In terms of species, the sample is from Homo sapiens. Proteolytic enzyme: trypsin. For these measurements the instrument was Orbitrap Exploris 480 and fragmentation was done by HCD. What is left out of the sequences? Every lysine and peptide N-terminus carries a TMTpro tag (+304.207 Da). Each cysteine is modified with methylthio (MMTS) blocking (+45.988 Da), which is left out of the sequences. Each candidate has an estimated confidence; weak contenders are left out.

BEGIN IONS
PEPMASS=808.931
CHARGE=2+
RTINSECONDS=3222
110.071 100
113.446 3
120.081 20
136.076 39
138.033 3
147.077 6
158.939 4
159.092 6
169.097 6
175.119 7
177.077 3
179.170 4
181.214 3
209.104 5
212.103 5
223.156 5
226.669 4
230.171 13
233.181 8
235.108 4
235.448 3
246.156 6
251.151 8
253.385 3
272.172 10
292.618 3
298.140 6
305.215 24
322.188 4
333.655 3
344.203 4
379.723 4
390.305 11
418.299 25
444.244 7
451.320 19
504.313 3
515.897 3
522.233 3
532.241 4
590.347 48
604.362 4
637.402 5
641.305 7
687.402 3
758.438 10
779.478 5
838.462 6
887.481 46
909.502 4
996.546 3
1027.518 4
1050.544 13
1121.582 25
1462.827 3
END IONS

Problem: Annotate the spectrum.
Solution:
- y1+, 147.077
- y9+, 1027.518
- b1+, 418.299
- b3+, 590.347
- b4+, 687.402
- b5+, 758.438
- b6+, 887.481
- b7+, 1050.544
- b8+, 1121.582
- a1+, 390.305
- internal PA, 169.097
- internal AH, 209.104
- internal HL-CO, 223.156
- internal YA, 235.108
- internal HL, 251.151
- internal PAE, 298.140
- internal AHL, 322.188
- internal PAEYA, 532.241
- immonium H, 110.071
- immonium Y, 136.076
- tag ion, 305.215

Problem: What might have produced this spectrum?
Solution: LGDPAEYAHLVQ
ID confidence: secure, 99%